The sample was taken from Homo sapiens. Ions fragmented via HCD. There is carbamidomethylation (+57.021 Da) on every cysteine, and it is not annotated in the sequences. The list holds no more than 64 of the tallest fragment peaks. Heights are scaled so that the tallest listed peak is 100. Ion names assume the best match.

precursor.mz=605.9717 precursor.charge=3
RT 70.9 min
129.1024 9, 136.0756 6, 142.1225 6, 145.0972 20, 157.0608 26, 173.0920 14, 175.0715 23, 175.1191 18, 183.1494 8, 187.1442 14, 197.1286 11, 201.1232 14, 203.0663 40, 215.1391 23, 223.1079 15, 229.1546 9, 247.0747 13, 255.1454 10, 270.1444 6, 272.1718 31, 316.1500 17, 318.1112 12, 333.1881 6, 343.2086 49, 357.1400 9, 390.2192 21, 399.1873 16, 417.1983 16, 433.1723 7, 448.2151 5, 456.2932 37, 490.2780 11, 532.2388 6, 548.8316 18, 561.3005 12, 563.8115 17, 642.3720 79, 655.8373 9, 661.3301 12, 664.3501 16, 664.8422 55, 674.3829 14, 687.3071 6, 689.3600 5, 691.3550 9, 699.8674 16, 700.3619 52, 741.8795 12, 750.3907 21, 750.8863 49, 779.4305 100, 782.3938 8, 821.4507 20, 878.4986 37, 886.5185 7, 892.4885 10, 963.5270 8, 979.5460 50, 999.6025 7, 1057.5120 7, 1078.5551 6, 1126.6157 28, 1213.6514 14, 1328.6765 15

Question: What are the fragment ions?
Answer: internal-TA-28 = 145.0972, internal-TA = 173.0920, a2 = 175.0715, y1 = 175.1191, internal-IT-28 = 187.1442, internal-IT-18 = 197.1286, internal-TV = 201.1232, b2 = 203.0663, internal-IT = 215.1391, y2-17 = 255.1454, y2 = 272.1718, b3 = 316.1500, y3 = 343.2086, y6^2+ = 390.2192, b4-18 = 399.1873, b4 = 417.1983, y4 = 456.2932, y8^2+ = 490.2780, y9^2+ = 563.8115, y5 = 642.3720, y11-18^2+ = 655.8373, y11^2+ = 664.8422, y12-18^2+ = 691.3550, y12^2+ = 700.3619, y13-18^2+ = 741.8795, y13^2+ = 750.8863, y6 = 779.4305, y7 = 878.4986, y8 = 979.5460, y9 = 1126.6157, y10 = 1213.6514, y11 = 1328.6765

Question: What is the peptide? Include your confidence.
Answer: {"SDITAN[Deamidated]SFTVHWIAPR": "99%"}

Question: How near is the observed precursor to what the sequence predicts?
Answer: By calculation the m/z is 605.9723, which means an error of -1.0 ppm.

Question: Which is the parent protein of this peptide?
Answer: Fibronectin (FN1, P02751), residues 1458 to 1473.

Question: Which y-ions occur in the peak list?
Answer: y1, y2, y3, y4, y5, y6, y7, y8, y9, y10, y11, y12 and y13.